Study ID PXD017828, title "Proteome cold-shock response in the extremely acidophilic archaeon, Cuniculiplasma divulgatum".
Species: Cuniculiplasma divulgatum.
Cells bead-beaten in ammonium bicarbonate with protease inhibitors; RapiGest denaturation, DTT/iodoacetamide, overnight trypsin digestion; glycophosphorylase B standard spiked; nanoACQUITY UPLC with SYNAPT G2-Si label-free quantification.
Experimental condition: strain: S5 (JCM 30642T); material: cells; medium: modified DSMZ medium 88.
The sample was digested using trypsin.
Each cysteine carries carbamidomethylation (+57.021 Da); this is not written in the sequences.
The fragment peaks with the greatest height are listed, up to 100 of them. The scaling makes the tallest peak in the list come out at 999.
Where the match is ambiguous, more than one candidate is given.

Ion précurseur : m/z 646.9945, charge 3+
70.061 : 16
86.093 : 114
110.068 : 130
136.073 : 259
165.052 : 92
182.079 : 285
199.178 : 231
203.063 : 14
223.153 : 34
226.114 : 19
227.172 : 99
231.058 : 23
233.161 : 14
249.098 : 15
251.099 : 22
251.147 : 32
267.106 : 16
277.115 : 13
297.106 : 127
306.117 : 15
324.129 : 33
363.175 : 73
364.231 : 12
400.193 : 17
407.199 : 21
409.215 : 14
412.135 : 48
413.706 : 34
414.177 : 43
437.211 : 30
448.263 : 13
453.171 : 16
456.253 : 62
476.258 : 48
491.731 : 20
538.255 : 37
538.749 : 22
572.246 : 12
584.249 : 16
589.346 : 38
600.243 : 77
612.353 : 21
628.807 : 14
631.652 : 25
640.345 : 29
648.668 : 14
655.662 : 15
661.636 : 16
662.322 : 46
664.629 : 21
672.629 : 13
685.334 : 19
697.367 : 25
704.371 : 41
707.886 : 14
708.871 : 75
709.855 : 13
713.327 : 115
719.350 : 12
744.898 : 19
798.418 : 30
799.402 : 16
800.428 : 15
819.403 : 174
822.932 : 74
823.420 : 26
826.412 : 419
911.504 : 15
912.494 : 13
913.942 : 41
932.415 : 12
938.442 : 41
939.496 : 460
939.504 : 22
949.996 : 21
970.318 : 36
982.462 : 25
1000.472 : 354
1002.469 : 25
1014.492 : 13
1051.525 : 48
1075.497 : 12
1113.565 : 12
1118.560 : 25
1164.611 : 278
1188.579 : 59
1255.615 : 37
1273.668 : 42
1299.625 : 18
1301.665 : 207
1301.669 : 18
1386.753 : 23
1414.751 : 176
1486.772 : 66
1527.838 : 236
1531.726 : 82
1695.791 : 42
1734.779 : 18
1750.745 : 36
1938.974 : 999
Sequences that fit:
  LLFEHGEIPQHIIDDY (0.99)
PTMs: none
Chemical formula: C90H131N21O27
Matched intensity: 54%
Source protein: Elongation factor 1-alpha (tuf, A0A1N5VKZ6)
Taxon: Cuniculiplasma divulgatum
Precursor neutral mass: 1937.962 Da
Peptide ends: one end was not made by the enzyme
Stretches of unproven order: F3-H5, P9-Q10
Fragment ions: 136.073 = immonium Y, 182.079 = y1, 199.178 = a2, 227.172 = b2, 297.106 = y2, 324.129 = internal EHG, 363.175 = internal PQH, 412.135 = y3, 413.706 = b7 2+, 414.177 = internal FEH, 453.171 = internal EHGE, 476.258 = internal IPQH, 491.731 = y8-H2O 2+, 589.346 = internal PQHII, 612.353 = a5, 640.345 = b5, 697.367 = b6, 704.371 = internal PQHIID, 707.886 = b12 2+, 798.418 = a7, 826.412 = b7, 911.504 = a8, 939.496 = b8, 982.462 = y8-H2O, 1000.472 = y8, 1113.565 = y9, 1164.611 = b10, 1273.668 = a11, 1299.625 = y11, 1301.665 = b11, 1386.753 = a12, 1414.751 = b12, 1527.838 = b13, 1695.791 = y14-NH3